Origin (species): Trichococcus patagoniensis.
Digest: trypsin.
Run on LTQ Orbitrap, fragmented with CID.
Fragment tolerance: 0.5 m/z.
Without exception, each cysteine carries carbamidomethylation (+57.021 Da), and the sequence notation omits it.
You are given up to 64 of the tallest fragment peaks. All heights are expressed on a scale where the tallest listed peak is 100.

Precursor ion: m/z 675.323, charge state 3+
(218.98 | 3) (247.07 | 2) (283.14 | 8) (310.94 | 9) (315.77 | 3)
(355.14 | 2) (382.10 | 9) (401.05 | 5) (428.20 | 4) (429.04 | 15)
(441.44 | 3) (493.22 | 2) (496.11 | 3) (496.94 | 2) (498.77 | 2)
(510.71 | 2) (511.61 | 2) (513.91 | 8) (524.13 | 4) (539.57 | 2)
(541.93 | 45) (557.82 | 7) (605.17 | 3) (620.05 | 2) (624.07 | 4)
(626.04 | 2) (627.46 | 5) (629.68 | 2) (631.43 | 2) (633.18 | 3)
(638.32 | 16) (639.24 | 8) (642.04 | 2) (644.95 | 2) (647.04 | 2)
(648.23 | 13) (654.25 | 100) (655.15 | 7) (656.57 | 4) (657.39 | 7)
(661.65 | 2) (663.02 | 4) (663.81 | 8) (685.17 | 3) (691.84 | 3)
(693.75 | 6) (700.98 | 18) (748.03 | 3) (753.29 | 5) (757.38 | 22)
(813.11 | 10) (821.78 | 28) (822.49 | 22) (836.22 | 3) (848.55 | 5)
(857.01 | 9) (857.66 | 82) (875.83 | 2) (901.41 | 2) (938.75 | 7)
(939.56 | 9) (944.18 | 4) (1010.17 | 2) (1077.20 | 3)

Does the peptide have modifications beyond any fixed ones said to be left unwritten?
Yes, the peptide has oxidation on M1.

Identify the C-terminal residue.
K = lysine.

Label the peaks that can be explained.
y16^2+ at 857.66; y15^2+ at 821.78; y14^2+ at 757.38; y13^2+ at 700.98; y6 at 638.32; y15-H2O^2+ at 813.11; b17^2+ at 939.56; b3 at 382.10; b2 at 310.94; y6 iso1 at 639.24; a2 at 283.14; b12^2+ at 693.75; b4-H2O at 493.22; y3 at 355.14

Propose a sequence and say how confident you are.
  M(+15.99)YAEIFSGVEKDPADHAK: 99%

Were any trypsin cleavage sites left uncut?
Total missed: 1 (after K11).